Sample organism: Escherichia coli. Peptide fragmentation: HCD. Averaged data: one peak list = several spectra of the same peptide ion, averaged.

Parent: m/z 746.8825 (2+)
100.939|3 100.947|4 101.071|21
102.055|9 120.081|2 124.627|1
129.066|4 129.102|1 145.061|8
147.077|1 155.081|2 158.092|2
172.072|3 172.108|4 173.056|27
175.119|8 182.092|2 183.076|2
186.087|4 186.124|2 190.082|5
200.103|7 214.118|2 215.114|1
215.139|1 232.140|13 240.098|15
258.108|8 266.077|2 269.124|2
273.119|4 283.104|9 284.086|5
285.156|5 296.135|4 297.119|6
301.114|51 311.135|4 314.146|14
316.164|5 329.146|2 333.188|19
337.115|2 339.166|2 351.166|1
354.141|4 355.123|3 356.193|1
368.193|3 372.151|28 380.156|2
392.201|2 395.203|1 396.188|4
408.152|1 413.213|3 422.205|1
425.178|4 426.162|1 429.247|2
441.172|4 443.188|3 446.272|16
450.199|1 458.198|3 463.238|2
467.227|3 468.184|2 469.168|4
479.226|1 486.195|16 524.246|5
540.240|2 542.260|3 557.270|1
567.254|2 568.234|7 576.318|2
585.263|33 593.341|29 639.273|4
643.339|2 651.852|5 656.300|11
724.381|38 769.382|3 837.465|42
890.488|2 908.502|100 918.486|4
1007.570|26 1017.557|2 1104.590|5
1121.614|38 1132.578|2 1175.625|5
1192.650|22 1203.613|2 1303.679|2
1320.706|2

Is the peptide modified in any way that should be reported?
Reportable modification: yes; carbamylation on the N-terminus.

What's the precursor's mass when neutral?
By the relation M = (m/z − 1.00728) × 2, M is 1491.750 Da.

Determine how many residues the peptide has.
13 residues long.

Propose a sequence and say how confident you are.
(+43.01)-EQANVALMFLTGR, probability 99%

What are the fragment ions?
101.07  immonium Q
102.06  immonium E
120.08  immonium F
145.06  a1
158.09  y1-NH3
172.11  internal QA-CO
173.06  b1
175.12  y1
186.09  internal AN
186.12  internal NV-CO
200.10  internal QA
214.12  internal NV
215.11  y2-NH3
215.14  internal LT
232.14  y2
273.12  a2
283.10  b2-H2O
284.09  b2-NH3
285.16  internal ANV
301.11  b2
314.15  internal QAN
316.16  y3-NH3
333.19  y3
354.14  b3-H2O
355.12  b3-NH3
356.19  internal ANVA
372.15  b3
392.20  internal LMF
413.21  internal QANV
429.25  y4-NH3
446.27  y4
458.20  a4
463.24  internal ALMF
468.18  b4-H2O
469.17  b4-NH3
486.20  b4
557.27  a5
567.25  b5-H2O
568.23  b5-NH3
576.32  y5-NH3
585.26  b5
593.34  y5
639.27  b6-NH3
651.85  y12-H2O^2+
656.30  b6
724.38  y6
769.38  b7
837.47  y7
890.49  y8-H2O
908.50  y8
1007.57  y9
1104.59  y10-NH3
1121.61  y10
1175.63  y11-NH3
1192.65  y11
1303.68  y12-NH3
1320.71  y12

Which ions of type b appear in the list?
b1, b2, b3, b4, b5, b6 and b7.

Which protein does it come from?
Aerobic respiration control protein ArcA (arcA, P0A9Q1), residues 71 to 83.

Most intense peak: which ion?
The peak at m/z 908.502 comes from y8, that is, the last 8 residues (ALMFLTGR), charge 1+.